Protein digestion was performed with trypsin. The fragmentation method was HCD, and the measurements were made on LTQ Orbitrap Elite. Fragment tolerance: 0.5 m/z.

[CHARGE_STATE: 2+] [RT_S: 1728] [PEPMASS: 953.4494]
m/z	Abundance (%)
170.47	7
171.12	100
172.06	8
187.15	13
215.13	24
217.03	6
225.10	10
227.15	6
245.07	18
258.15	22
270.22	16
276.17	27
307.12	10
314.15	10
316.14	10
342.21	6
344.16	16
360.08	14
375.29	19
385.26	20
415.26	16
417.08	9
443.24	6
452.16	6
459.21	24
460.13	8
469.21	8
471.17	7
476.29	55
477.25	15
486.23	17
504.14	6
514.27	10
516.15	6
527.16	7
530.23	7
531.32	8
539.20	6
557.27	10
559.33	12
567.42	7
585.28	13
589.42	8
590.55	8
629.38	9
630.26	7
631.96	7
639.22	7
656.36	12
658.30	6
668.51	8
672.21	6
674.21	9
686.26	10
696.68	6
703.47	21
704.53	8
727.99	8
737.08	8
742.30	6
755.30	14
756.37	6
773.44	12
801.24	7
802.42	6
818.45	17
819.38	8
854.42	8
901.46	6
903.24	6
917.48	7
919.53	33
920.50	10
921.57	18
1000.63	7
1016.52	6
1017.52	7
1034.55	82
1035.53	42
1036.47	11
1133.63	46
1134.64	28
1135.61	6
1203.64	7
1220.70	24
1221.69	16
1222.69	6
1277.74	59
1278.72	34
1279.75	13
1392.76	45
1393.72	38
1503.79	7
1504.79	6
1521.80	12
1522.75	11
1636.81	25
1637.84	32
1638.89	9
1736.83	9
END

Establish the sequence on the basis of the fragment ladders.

In neutral form, the 2+ precursor at m/z 953.4494 has a mass of 1904.884 Da.

We read the y series from the C-terminus, starting from water plus a proton (19.018):
y2 276.17: +257.15 = perhaps A + W, or E + K/Q, or R + T (order unknown)
y3 375.29: +99.12 = V
y4 476.29: +101.00 = T
y5 589.42: +113.13 = L/I
y6 703.47: +114.05 = N
y7 818.45: +114.98 = D
y8 919.53: +101.08 = T
y9 1034.55: +115.02 = D
y10 1133.63: +99.08 = V
y11 1220.70: +87.07 = S
y12 1277.74: +57.04 = G
y13 1392.76: +115.02 = D
y14 1521.80: +129.04 = E
y15 1636.81: +115.01 = D
The whole peptide (MH+) lies 269.08 above the last y ion, matching perhaps L/I + R (order unknown)

b-ion ladder, read starting at the N-terminus, from a single proton (1.007):
b2 171.12: +170.11 = perhaps A + V, or G + L/I (order unknown)
b3 270.22: +99.10 = V
b4 385.26: +115.04 = D
b5 514.27: +129.01 = E
b6 629.38: +115.11 = D
b7 686.26: +56.88 = G
b8 773.44: +87.18 = S

From these steps alone: [170.11 Da]VDEDGSVDTDNLTV[257.15 Da]. Each L may be isoleucine.

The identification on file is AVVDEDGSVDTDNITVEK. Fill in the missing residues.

Gap 170.11 -> AV (170.106)
Gap 257.15 -> EK (257.138)
Calculated mass 1904.885 Da; observed 1904.884 Da.

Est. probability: 99%
Ion assignments: 171.12 b2; 258.15 y2-18; 270.22 b3; 276.17 y2; 375.29 y3; 385.26 b4; 459.21 y4-17; 460.13 y4-17 isotope; 476.29 y4; 477.25 y4 isotope; 486.23 a5; 514.27 b5; 567.42 y10^2+; 589.42 y5; 629.38 b6; 658.30 a7; 686.26 b7; 703.47 y6; 704.53 y6 isotope; 755.30 b8-18; 773.44 b8; 818.45 y7; 819.38 y7 isotope; 854.42 b9-18; 901.46 y8-18; 919.53 y8; 920.50 y8 isotope; 1016.52 y9-18; 1017.52 y9-17; 1034.55 y9; 1035.53 y9 isotope; 1133.63 y10; 1134.64 y10 isotope; 1220.70 y11; 1221.69 y11 isotope; 1277.74 y12; 1278.72 y12 isotope; 1392.76 y13; 1393.72 y13 isotope; 1521.80 y14; 1522.75 y14 isotope; 1636.81 y15